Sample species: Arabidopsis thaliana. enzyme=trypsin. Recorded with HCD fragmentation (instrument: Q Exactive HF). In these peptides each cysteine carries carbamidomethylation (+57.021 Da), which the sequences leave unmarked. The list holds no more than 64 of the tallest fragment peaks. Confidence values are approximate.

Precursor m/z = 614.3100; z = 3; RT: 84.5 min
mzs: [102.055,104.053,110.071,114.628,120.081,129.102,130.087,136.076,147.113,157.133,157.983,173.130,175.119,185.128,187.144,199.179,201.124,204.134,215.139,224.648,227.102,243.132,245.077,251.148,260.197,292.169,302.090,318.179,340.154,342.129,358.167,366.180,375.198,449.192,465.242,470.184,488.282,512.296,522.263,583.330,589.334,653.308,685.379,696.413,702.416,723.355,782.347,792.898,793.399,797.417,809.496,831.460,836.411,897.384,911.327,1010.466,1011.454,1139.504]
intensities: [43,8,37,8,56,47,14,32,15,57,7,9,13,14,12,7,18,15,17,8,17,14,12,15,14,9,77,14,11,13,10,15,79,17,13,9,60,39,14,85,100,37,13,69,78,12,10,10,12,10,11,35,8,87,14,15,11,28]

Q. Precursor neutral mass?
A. 1839.908 Da, where the mass equals 3 times (m/z − 1.00728).

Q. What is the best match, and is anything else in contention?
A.
  IHDVGMEDLELTLGNGK 0.99

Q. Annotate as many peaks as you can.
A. 147.113 y1, 204.134 y2, 318.179 y3, 375.198 y4, 488.282 y5, 589.334 y6, 702.416 y7, 831.460 y8, 251.148 b2, 366.180 b3, 465.242 b4, 522.263 b5, 653.308 b6, 782.347 b7, 897.384 b8, 449.192 b8²⁺, 1010.466 b9, 1139.504 b10, 129.102 y1-H2O, 130.087 y1-NH3, 358.167 y4-NH3, 685.379 y7-NH3, 187.144 int. LT-CO, 215.139 int. LT, 243.132 int. LE, 245.077 int. ED, 102.055 Imm-E, 104.053 Imm-M, 110.071 Imm-H

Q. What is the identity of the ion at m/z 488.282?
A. m/z 488.282, ion y5, the last 5 residues (LGNGK), charge 1+.

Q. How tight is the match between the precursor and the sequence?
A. That is an error of +2.4 ppm, since the calculated m/z is 614.3085.

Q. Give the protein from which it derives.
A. Protein BRASSINAZOLE-RESISTANT 1 (BZR1, Q8S307), residues 317 to 333.

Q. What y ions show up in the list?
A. y1, y2, y3, y4, y5, y6, y7 and y8.